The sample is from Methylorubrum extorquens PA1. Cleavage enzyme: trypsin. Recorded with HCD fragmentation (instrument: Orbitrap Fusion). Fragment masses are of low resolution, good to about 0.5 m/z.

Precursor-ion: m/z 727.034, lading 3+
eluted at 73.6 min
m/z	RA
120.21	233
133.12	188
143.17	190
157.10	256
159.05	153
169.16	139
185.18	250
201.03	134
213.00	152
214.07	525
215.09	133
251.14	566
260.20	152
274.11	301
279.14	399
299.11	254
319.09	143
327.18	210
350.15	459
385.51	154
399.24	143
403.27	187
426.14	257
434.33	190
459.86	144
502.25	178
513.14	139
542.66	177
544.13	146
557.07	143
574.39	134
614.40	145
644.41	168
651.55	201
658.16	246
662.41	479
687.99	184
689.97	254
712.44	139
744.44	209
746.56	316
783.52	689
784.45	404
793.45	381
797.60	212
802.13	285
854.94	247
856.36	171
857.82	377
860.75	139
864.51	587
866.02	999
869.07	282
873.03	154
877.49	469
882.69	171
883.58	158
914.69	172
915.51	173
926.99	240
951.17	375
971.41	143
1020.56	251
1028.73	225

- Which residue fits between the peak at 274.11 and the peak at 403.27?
  The distance between the peaks is 129.16, which fits the residue mass of glutamate (E), 129.04.

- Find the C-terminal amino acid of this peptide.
  Residue: valine (V).

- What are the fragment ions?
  {"169.16": "b2-17", "274.11": "y2", "403.27": "y3", "502.25": "y4", "644.41": "y5-18", "662.41": "y5", "744.44": "b7", "793.45": "y6", "854.94": "y16^2", "864.51": "y7", "914.69": "b9", "1020.56": "y9", "1028.73": "b11"}

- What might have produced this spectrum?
  KGLATLC(cam)IGGGMGVAMC(cam)VERV
Confidence: very high
Runners-up: none in contention

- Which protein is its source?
  Beta-ketothiolase (KEC54_19050, A0AAX3WAP5), residues 374 to 394 (shared; other genes: 1).

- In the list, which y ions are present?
  y2, y3, y4, y5, y6, y7, y9 and y16.